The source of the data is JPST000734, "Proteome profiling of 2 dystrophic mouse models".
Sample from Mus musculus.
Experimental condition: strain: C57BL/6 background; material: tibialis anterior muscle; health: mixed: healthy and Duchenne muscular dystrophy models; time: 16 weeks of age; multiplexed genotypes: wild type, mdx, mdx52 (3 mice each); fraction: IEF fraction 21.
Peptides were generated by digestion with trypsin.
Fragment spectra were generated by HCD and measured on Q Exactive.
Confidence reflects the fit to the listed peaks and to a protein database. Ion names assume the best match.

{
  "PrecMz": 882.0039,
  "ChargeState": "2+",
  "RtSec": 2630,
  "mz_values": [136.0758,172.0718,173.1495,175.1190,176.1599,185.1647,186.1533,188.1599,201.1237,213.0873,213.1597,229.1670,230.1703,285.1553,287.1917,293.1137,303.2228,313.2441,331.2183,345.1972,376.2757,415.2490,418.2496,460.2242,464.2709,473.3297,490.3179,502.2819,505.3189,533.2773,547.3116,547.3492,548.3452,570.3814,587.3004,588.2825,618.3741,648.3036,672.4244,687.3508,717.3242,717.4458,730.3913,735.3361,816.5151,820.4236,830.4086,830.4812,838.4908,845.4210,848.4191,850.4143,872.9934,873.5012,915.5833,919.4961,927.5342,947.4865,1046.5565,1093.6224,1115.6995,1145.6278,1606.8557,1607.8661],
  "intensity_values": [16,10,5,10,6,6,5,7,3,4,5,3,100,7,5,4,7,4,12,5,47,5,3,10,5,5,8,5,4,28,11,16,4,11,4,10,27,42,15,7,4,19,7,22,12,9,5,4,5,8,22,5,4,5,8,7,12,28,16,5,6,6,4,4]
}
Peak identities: 230.1703 is whole tag; 376.2757 is y1; 648.3036 is b4; 947.4865 is b7; 533.2773 is b3; 618.3741 is y4; 848.4191 is b6; 735.3361 is b5; 717.4458 is y5; 1046.5565 is b8; 816.5151 is y6; 331.2183 is b1; 172.0718 is GN internal; 820.4236 is a6; 915.5833 is y7; 490.3179 is y2; 303.2228 is a1; 919.4961 is a7; 1145.6278 is b9; 1115.6995 is y9; 185.1647 is IV-CO internal; 213.1597 is IV internal; 873.5012 is parent-H2O++ isotope; 830.4086 is b6-H2O; 872.9934 is parent-H2O++; 717.3242 is b5-H2O; 418.2496 is b2; 201.1237 is SI internal
Best match: (+229.16)-TSDN(+0.98)SIVVVAGNK(+229.16)
P(correct): 99%
Lower-ranked matches: none in contention
Mods: a TMT 6/10/11-plex tag on the N-terminus, deamidation on N4 and a TMT 6/10/11-plex tag on K13; Calculated mass: 1761.9878 Da; Intensity explained: 66%; Bonds covered: 11 of 12; Protein: Myosin-binding protein C, fast-type (Mybpc2, Q5XKE0); Protein positions: 544-556; Protein's organism: Mus musculus; Measured neutral mass: 1761.993 Da; Order not fixed by the main ion series: A10-G11